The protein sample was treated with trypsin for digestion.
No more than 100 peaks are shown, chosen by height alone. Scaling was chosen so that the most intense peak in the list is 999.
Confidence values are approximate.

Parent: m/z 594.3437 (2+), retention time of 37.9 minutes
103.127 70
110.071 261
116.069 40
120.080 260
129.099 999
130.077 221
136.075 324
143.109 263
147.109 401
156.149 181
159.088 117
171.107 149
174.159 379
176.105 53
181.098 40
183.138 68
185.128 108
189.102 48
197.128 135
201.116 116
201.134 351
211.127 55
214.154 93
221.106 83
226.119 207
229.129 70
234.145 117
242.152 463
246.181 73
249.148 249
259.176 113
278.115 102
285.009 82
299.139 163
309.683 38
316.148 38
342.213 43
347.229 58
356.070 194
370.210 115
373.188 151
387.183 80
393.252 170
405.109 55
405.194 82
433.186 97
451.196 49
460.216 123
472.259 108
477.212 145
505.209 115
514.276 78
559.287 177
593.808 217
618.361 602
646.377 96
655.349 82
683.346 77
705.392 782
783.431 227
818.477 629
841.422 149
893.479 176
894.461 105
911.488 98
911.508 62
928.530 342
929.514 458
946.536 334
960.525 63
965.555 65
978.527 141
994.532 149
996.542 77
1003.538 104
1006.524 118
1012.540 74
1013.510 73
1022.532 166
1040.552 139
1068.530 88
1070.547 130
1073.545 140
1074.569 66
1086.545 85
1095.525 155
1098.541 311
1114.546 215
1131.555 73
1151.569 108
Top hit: AGIQLSPQFVK
Confidence: near certain, 99%
Mods: none; Molecular formula: C55H90N14O15; Calculated monoisotopic mass: 1186.6710 Da; Error: +1.5 ppm; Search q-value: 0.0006; Specificity: one end was not made by the enzyme; Order not shown by the fragments: A1-I3, P7-Q8, V10-K11
Ions assigned: 120.080 is F immonium | 214.154 is a3 | 242.152 is b3 | 246.181 is y2 | 309.683 is y5 2+ | 342.213 is a4 | 370.210 is b4 | 373.188 is internal PQF | 393.252 is y3 | 460.216 is internal SPQF | 472.259 is internal PQFV | 618.361 is y5 | 705.392 is y6 | 818.477 is y7 | 928.530 is y8-H2O | 929.514 is y8-NH3 | 946.536 is y8